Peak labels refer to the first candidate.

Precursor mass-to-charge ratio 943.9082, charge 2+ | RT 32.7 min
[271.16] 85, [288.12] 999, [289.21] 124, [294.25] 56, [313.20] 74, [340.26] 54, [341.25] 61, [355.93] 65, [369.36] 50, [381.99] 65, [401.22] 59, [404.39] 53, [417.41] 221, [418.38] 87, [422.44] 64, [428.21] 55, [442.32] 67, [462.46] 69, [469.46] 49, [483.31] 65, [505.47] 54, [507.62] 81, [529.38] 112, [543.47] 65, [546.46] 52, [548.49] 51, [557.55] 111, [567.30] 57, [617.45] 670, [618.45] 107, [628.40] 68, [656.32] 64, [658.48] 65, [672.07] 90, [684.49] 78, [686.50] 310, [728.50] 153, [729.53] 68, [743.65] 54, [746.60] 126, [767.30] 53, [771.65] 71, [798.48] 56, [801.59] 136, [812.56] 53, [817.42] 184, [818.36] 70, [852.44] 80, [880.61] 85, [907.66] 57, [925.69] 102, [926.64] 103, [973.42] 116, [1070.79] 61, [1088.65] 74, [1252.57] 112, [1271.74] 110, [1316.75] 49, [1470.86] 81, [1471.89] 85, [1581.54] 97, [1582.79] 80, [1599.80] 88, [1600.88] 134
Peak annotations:
288.12 → y2
417.41 → y3
546.46 → y4
617.45 → y5
746.60 → y6
817.42 → y7
973.42 → y8
1088.65 → y9
684.49 → b5
1470.86 → b12
1599.80 → b13
271.16 → y2-NH3
529.38 → y4-NH3
728.50 → y6-H2O
422.44 → b3-H2O
1252.57 → b10-H2O
1581.54 → b13-H2O
1582.79 → b13-NH3
656.32 → a5
418.38 → y3 13C
618.45 → y5 13C
818.36 → y7 13C
1471.89 → b12 13C
Top hit: EFYEDDDRAEAEEIR (firm, 99%)
Modifications: none
Precursor error: +2.8 ppm
Explained intensity: 54%
Backbone bonds with an ion: 9 of 14
Source protein: Leucine-rich repeat-containing protein 23 (Lrrc23, O35125)
Position in protein: 302-316
Species: Mus musculus
Precursor neutral mass: 1885.802 Da
Stretches of unproven order: E1-D5, I14-R15

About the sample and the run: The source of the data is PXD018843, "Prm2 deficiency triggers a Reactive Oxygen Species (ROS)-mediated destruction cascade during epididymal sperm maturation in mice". Species: Mus musculus. Protease for the digest: trypsin. Fragmentation was carried out by CID, with LTQ Orbitrap Elite as the instrument. Fragment m/z values are accurate only to about 0.5.